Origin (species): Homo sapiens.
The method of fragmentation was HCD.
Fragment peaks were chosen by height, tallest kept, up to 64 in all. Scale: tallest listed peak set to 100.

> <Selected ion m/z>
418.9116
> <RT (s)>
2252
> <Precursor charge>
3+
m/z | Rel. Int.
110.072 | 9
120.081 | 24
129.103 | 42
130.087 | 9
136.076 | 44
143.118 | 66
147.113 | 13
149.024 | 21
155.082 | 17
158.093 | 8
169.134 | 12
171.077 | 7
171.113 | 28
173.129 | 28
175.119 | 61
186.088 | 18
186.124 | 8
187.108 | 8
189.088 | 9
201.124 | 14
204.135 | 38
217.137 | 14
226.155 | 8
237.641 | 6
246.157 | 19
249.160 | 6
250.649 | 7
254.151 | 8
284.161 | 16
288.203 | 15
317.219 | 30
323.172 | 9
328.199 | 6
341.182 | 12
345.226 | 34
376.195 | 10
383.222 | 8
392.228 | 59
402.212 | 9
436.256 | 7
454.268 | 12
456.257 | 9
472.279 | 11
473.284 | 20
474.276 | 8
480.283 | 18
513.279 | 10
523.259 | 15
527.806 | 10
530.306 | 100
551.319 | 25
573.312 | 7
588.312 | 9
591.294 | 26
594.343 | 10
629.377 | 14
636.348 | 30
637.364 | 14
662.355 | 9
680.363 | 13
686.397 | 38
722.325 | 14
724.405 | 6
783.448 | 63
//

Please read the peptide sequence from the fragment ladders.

Precursor m/z 418.9116, charge 3+, neutral mass 1253.713 Da.

y ions read from the C-terminal end; the starting point is water plus a proton (19.018):
y1 175.119: +156.101 = R
y2 246.157: +71.038 = A
y3 345.226: +99.069 = V
y4 473.284: +128.058 = Q
y5 530.306: +57.022 = G
y6 629.377: +99.071 = V
y7 686.397: +57.020 = G
y8 783.448: +97.051 = P
Final y -> MH+: 471.27 = a gap of unknown composition

The b ladder begins at 1.007 (a proton) and is read from the N-terminus:
b2 171.113: +170.106 = tentatively A + V, or G + L/I, order unknown
b? 472.279: +301.166 = a gap of unknown composition

These singly charged ions give only part of the sequence: <gap 170.106><gap 301.166>PGVGQVAR.

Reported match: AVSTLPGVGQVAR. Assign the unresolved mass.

170.106: AV, 170.106 by calculation
301.166: STL, 301.164 by calculation
Whole peptide: calculated 1253.709 Da, measured 1253.713.

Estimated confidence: 0.99
Annotated peaks:
y1 175.119
y2 246.157
y3 345.226
y4 473.284
y5 530.306
y6 629.377
y7 686.397
y8 783.448
y8^2+ 392.228
b2 171.113
b5 472.279
y1-17 158.093
y3-17 328.199
y4-17 456.257
y5-17 513.279
b4-18 341.182
b5-18 454.268
b6-18 551.319
a2 143.118
internal PG 155.082
internal ST-18 171.077
internal GQ 186.088
internal VS 187.108
internal ST 189.088
internal PGV 254.151